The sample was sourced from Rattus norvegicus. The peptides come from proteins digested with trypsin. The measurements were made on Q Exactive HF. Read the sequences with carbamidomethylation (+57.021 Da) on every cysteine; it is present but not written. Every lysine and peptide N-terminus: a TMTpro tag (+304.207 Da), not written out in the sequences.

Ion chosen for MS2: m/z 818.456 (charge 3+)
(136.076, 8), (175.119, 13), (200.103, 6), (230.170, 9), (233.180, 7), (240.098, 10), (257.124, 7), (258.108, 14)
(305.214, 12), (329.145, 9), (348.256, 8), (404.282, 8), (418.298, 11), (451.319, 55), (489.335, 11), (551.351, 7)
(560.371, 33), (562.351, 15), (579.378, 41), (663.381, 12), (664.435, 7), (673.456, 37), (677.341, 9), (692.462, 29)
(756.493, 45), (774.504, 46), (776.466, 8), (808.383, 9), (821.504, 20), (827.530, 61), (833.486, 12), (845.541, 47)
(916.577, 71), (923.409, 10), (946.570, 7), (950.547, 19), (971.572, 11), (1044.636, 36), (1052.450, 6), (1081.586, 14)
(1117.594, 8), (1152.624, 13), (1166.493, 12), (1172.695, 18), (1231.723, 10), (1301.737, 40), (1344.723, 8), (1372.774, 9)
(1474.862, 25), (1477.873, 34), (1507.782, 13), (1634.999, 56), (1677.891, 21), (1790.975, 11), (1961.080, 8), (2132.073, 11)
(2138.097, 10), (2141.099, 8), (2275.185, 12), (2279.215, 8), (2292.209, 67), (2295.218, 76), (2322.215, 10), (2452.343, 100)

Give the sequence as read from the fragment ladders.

The 3+ precursor ion, m/z 818.456, has neutral mass 2452.346 Da.

Reading the y ions from the C-terminus, with water plus a proton (19.018) as the start:
y1 451.319: +432.301 = K(+304.21)
y2 579.378: +128.059 = Q
y3 692.462: +113.084 = L/I
y4 821.504: +129.042 = E
y5 950.547: +129.043 = E
y6 1081.586: +131.039 = M
y7 1152.624: +71.038 = A
Remaining mass between the last y ion and MH+: 1300.73 = a gap (residues unknown)

The b ladder begins at 1.007 (a proton) and is read from the N-terminus:
b1 418.298: +417.291 = L/I with the terminal +304.21
b2 489.335: +71.037 = A
b3 560.371: +71.036 = A
b4 673.456: +113.085 = L/I
b5 774.504: +101.048 = T
b6 845.541: +71.037 = A
b7 916.577: +71.036 = A
b8 1044.636: +128.059 = Q
b9 1172.695: +128.059 = Q
b10 1301.737: +129.042 = E
b11 1372.774: +71.037 = A

Result: LAALTAAQQEAMEELQK, 2452.349 Da (calculated). The steps do not tell L from I, so the letters chosen there are not shown by the ladders.

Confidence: almost certain
Explained peaks: 451.319 [y1], 579.378 [y2], 692.462 [y3], 821.504 [y4], 950.547 [y5], 1081.586 [y6], 1152.624 [y7], 418.298 [b1], 489.335 [b2], 560.371 [b3], 673.456 [b4], 774.504 [b5], 845.541 [b6], 916.577 [b7], 1044.636 [b8], 1172.695 [b9], 1301.737 [b10], 1372.774 [b11], 562.351 [y2-NH3], 756.493 [b5-H2O], 827.530 [b6-H2O], 200.103 [AQ internal], 240.098 [QE-H2O internal], 257.124 [QQ internal], 258.108 [QE internal], 329.145 [QEA internal], 305.214 [cleaved tag]